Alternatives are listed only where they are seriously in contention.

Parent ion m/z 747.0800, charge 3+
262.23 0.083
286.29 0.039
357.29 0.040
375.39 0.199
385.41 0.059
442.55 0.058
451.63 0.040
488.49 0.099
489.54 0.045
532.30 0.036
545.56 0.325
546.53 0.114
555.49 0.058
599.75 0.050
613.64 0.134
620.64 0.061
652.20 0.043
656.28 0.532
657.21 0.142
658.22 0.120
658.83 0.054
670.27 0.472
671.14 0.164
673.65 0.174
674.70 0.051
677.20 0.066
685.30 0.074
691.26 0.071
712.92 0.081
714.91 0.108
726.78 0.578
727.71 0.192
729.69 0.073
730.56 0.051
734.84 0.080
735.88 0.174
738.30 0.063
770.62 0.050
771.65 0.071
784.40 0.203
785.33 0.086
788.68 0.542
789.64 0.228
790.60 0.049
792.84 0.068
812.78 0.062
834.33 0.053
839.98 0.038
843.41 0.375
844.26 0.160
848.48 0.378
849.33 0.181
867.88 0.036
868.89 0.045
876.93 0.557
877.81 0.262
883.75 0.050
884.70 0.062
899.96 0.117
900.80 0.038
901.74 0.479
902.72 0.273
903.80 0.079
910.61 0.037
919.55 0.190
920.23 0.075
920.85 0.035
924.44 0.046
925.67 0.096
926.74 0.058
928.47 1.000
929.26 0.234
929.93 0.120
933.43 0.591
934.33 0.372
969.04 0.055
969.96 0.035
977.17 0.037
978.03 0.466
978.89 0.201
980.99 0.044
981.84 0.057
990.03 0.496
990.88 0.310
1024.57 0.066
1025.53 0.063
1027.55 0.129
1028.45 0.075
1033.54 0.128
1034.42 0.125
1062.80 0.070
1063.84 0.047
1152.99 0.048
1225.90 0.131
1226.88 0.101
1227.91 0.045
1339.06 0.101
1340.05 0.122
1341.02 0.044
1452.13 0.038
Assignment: ADVVGLWALHYLLDQGLLSR (0.99)
PTMs: none
Calculated monoisotopic mass: 2238.2161 Da
Precursor mass error: +0.9 ppm
Share of listed intensity explained: 59%
Bond coverage: 17 of 19
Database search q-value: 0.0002
Neutral mass: 2238.218 Da
Order not fixed by the main ion series: A1-D2, W7-A8
Assignments:
- y16++, 928.47
- b17++, 933.43
- b13++, 726.78
- b16++, 876.93
- y7, 788.68
- b18++, 990.03
- y8, 901.74
- b12++, 670.27
- y17++, 978.03
- y14++, 843.41
- y5, 545.56
- y8 iso1, 902.72
- y7 iso1, 789.64
- b14++, 784.40
- y3, 375.39
- y6, 673.65
- b11++, 613.64
- b11, 1225.90
- y18++, 1027.55
- b19++, 1033.54
- y15++, 899.96
- y5 iso1, 546.53
- b12, 1339.06
- b11 iso1, 1226.88
- y4, 488.49
- b9, 925.67
- y2, 262.23
- y7-NH3, 771.65
- b10, 1062.80
- b8, 812.78
- y8-NH3, 884.70
- b4, 385.41
- b6, 555.49
- b5, 442.55
- b9 iso1, 926.74
- y6 iso1, 674.70
- y8-H2O, 883.75
- y7-H2O, 770.62
- b10 iso1, 1063.84
- b3, 286.29
- b13, 1452.13

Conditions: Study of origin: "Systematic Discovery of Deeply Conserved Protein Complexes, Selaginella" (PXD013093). Species sampled: Selaginella moellendorffii. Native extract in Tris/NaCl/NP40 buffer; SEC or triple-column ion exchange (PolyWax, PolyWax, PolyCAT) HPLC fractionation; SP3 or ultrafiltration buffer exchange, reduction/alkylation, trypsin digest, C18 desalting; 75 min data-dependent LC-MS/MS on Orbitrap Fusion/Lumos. The proteins underwent trypsin digestion. The instrument in this experiment was Orbitrap Fusion Lumos. Low-resolution MS/MS; allow 0.5 m/z on fragment masses.